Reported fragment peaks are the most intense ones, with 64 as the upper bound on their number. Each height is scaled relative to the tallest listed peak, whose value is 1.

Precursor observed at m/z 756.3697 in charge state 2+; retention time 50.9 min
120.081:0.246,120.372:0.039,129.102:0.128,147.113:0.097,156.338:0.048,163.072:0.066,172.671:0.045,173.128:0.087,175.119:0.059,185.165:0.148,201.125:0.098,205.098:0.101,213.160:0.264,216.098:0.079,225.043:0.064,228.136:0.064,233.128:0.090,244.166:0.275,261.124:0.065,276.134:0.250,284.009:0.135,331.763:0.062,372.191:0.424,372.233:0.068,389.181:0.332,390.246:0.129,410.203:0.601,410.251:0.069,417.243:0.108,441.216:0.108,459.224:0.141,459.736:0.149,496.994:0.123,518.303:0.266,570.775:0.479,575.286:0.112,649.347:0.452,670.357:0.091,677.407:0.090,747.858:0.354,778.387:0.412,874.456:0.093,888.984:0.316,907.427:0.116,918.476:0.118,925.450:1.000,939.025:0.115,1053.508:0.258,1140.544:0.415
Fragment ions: 120.081 is immonium F, 129.102 is y(1)-H2O, 147.113 is y(1), 173.128 is int. LS-CO, 201.125 is int. LS, 216.098 is int. SQ, 276.134 is int. QF, 372.191 is b(3), 372.233 is y(3)-H2O, 390.246 is y(3), 441.216 is b(4)-H2O, 459.224 is b(4), 518.303 is y(4), 570.775 is y(9)^2, 649.347 is y(5), 747.858 is parent-NH3^2, 778.387 is y(6), 925.450 is y(7), 1053.508 is y(8), 1140.544 is y(9)
Matches: {"[Gln->pyro-Glu]-QFLSQFEMQSRK": "secure, 99%"}
Modified residues: cyclisation to pyroglutamate on the N-terminus
Formula: C67H102N18O20S
Calculated monoisotopic mass: 1510.7238 Da
Species: Homo sapiens
Order taken from the database: Q1-L3, S10-R11

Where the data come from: The specimen is from Homo sapiens. Proteins were cut into peptides with trypsin. Fragmented using HCD.